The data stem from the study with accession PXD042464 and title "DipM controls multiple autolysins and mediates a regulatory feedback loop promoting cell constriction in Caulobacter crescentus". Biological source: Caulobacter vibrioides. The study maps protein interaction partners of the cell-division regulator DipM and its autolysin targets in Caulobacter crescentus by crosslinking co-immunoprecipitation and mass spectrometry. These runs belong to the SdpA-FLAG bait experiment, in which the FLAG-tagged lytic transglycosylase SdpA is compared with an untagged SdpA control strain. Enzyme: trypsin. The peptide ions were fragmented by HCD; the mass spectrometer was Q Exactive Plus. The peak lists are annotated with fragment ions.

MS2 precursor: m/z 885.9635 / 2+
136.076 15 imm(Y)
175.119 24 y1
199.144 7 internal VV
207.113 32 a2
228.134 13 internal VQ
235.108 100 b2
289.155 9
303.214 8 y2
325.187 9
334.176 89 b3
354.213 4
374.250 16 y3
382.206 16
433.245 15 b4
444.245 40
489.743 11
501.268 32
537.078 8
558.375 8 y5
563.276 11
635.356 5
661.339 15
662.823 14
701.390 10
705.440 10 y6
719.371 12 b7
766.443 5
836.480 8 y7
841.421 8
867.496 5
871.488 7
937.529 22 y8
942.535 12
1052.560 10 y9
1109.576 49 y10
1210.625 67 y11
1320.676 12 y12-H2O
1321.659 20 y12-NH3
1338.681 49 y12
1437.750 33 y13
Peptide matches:
1. AYVVQTGDTMFAIAKR: 0.99
Mods: none
Chemical formula: C79H127N21O23S
Matched intensity: 74%
Organism: Caulobacter vibrioides
Order taken from the database: A1-Y2, A12-I13